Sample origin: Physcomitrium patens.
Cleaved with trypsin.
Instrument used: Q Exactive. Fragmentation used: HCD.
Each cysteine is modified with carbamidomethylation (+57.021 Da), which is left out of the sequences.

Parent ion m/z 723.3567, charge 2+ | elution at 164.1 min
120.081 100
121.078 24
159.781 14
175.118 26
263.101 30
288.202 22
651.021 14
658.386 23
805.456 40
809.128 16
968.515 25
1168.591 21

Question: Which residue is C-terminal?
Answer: Residue: arginine (R).

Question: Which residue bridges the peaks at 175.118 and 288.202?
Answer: A residue mass of 113.084, that of leucine or isoleucine (L/I), matches the observed gap of 113.084.

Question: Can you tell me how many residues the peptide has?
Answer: 11 amino acid residues.

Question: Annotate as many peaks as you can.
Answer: y1 +R (175.118); y2 +L (288.202); y5 +QEL (658.386); y6 +F (805.456); y7 +Y (968.515); b2 +FD (263.101); Imm-F (120.081)

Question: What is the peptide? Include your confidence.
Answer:
#1 FDNTYFQELLR (prob. 99%)

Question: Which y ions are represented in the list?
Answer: y1, y2, y5, y6 and y7.

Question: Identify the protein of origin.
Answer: L-ascorbate peroxidase (LOC112273052, A0A2K1L9S9), residues 183 to 193.

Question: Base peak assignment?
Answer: The ion observed at m/z 120.081 is Imm-F. It represents the immonium ion of phenylalanine.

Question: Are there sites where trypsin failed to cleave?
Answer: No missed sites.